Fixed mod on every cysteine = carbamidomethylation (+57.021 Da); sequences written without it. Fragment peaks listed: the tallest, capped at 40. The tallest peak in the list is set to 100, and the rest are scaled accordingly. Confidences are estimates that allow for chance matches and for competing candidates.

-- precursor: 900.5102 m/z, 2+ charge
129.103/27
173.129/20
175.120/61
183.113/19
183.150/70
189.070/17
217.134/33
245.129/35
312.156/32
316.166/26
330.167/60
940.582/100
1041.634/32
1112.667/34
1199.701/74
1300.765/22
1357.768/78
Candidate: LSELGTSATPLLVELTR
Probability: 0.99
Explained intensity: 69%
Bonds covered: 7 of 16
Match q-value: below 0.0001
Observed mass: 1799.006 Da
Order taken from the database: L1-E3, G5-T6, P10-T16
What each peak is: a(2) (173.129); y(1) (175.120); b(2)-H2O (183.113); b(3)-H2O (312.156); b(3) (330.167); y(8) (940.582); y(9) (1041.634); y(10) (1112.667); y(11) (1199.701); y(13) (1357.768)

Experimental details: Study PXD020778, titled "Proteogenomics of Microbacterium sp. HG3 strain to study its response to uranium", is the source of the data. The sample was sourced from Microbacterium sp. Sample conditions: strain: HG3. Enzymatic digestion was performed using trypsin. Tandem mass spectra were obtained on Q Exactive HF.